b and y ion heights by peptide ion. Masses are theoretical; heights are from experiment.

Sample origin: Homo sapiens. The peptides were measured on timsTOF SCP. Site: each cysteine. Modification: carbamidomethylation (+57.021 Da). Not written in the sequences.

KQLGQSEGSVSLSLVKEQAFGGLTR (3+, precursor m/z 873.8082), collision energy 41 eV
257.161 / 70.6 b2
276.167 / 30.6 y2
370.245 / 70.6 b3
386.203 / 63.5 b7++
425.233 / 24.7 y8++
446.272 / 11.8 y4
503.294 / 43.5 y5
507.764 / 100.0 b10++
551.280 / 75.3 b11++
553.801 / 85.9 y10++
555.325 / 82.4 b5
603.336 / 96.5 y11++
650.362 / 50.6 y6
721.399 / 49.4 y7
771.400 / 56.5 b7
849.458 / 84.7 y8
896.502 / 36.5 y17++
915.453 / 96.5 b9
978.500 / 56.5 y9
1205.664 / 10.6 y11

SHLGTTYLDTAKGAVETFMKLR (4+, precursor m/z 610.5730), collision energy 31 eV
225.098 / 32.3 b2
288.203 / 32.3 y2
338.182 / 83.1 b3
347.707 / 58.9 y5++
395.204 / 54.1 b4
398.231 / 69.3 y6++
416.298 / 56.4 y3
462.752 / 77.4 y7++
496.251 / 33.9 b5
547.338 / 17.7 y4
576.316 / 51.6 y10++
597.299 / 54.1 b6
640.363 / 8.9 y11++
675.882 / 29.0 y12++
694.407 / 40.3 y5
758.394 / 18.5 b15++
760.362 / 19.4 b7
783.919 / 100.0 y14++
795.455 / 46.8 y6
822.915 / 29.0 b16++
840.461 / 28.2 y15++
873.446 / 35.5 b8
924.497 / 20.2 y7
988.473 / 38.7 b9
1023.566 / 16.1 y8
1151.624 / 16.9 y10

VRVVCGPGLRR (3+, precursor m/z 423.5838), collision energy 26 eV
307.676 / 100.0 b5++
328.204 / 39.2 y6++
355.245 / 6.1 b3
413.224 / 33.1 b8++
444.304 / 47.3 y3
454.314 / 29.1 b4
457.753 / 54.7 y8++
501.326 / 8.1 y4
507.287 / 57.4 y9++
585.338 / 14.2 y10++
598.378 / 42.6 y5
614.344 / 30.4 b5
655.400 / 56.1 y6
671.366 / 13.5 b6
815.430 / 27.0 y7
825.440 / 27.0 b8

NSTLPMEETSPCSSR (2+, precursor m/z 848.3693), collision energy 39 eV
262.151 / 45.5 y2
303.130 / 100.0 b3
349.183 / 37.5 y3
416.214 / 38.6 b4
513.267 / 86.4 b5
606.266 / 73.9 y5
644.307 / 44.3 b6
693.298 / 37.5 y6
794.346 / 23.9 y7
923.389 / 48.9 y8
1052.431 / 56.8 y9
1280.525 / 47.7 y11

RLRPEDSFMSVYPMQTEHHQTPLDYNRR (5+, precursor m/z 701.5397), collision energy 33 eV
384.212 / 60.0 b6++
418.722 / 62.1 y6++
467.249 / 92.4 y7++
501.262 / 39.3 b8++
517.773 / 60.7 y8++
566.782 / 92.4 b9++
581.802 / 100.0 y9++
608.326 / 13.1 y4
610.298 / 29.7 b10++
650.331 / 52.4 y10++
659.832 / 7.6 b11++
718.861 / 33.8 y11++
741.364 / 47.6 b12++
767.416 / 20.7 b6
833.906 / 53.8 y13++
919.440 / 49.7 b15++
963.455 / 40.0 y15++
1011.982 / 31.7 y16++

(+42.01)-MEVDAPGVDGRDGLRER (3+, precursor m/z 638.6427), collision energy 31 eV
303.101 / 84.8 b2
402.169 / 46.7 b3
451.252 / 31.5 y7++
479.762 / 59.8 y8++
517.196 / 57.6 b4
537.276 / 76.1 y9++
573.347 / 35.9 y4
586.810 / 89.1 y10++
630.368 / 34.8 y5
663.847 / 100.0 y12++
699.366 / 51.1 y13++
756.879 / 58.7 y14++
806.414 / 68.5 y15++
870.935 / 81.5 y16++

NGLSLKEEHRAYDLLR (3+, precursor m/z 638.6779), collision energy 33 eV
285.156 / 49.0 b3
288.203 / 72.6 y2
372.188 / 85.3 b4
401.287 / 91.2 y3
453.761 / 66.7 y7++
485.272 / 26.5 b5
516.314 / 34.3 y4
522.291 / 46.1 y8++
651.333 / 78.4 y10++
715.381 / 41.2 y11++
742.409 / 63.7 b7
750.414 / 8.8 y6
757.373 / 63.7 b13++
771.923 / 60.8 y12++
815.439 / 100.0 y13++
870.457 / 73.5 b15++
871.452 / 57.9 b8
900.492 / 25.5 y15++

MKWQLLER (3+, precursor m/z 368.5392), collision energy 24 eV
417.246 / 100.0 y3
446.222 / 76.8 b3
530.330 / 32.6 y4
658.388 / 44.2 y5
844.468 / 20.9 y6